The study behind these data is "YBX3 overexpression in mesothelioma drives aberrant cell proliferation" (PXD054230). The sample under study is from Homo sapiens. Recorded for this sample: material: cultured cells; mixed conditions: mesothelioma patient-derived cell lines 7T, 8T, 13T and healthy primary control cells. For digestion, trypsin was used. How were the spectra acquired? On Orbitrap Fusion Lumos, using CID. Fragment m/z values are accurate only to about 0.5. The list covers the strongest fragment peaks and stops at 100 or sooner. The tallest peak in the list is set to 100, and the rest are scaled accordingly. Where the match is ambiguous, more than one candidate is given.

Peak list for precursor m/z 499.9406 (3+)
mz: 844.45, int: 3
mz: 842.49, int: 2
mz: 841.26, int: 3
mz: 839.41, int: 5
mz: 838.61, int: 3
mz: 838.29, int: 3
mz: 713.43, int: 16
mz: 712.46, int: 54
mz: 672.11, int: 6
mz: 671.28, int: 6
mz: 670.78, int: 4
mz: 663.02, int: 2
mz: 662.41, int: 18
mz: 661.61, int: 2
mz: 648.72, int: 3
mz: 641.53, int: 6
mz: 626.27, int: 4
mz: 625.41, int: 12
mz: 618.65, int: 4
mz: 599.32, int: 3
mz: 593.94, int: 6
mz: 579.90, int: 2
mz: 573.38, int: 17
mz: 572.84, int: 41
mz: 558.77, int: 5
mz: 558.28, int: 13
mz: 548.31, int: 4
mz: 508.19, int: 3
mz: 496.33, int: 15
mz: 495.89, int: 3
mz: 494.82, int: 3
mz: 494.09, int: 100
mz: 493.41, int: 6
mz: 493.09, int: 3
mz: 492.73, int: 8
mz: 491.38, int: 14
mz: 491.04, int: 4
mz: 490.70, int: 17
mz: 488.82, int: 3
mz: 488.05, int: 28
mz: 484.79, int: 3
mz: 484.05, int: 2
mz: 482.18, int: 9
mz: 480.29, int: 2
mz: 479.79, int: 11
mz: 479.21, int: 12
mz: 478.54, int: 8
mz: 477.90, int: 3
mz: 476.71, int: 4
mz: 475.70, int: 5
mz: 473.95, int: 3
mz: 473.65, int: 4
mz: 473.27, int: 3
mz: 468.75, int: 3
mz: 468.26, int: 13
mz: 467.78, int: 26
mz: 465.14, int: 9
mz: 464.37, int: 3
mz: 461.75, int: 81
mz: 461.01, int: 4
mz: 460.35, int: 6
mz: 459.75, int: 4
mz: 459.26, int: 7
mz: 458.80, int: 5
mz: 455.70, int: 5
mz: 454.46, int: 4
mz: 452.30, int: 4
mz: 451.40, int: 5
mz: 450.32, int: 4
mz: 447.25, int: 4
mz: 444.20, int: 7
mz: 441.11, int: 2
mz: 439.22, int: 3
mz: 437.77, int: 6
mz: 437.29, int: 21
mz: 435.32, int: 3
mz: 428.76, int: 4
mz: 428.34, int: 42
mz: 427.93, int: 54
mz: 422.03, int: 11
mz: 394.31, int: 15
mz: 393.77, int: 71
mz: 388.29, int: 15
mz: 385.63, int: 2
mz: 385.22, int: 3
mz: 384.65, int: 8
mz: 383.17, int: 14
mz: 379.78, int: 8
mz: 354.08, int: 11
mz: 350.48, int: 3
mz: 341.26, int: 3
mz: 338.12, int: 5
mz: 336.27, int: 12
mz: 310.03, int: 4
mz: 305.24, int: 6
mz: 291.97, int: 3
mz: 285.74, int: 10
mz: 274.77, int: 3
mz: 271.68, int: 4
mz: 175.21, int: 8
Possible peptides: {"DTHK[TMTpro]SEIAHR": "99%"}
PTMs: a TMTpro tag on K4
Chemical formula: C57[13C]7H105N19[15N]2O20
Bond coverage: 8 of 9
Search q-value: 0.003
Observed mass: 1496.800 Da
Order taken from the database: A8-H9
Fragment matches:
y(1)	175.21
b(3)-H2O	336.27
b(3)	354.08
y(3)	383.17
b(4)++	393.77
y(8)+++	427.93
b(5)++	437.29
y(9)+++	461.75
y(4)-NH3	479.21
prec-H2O+++	494.09
y(4)	496.33
b(7)++	558.28
y(7)++	572.84
y(5)	625.41
y(5) isotope	626.27
b(9)++	662.41
y(6)	712.46
y(6) isotope	713.43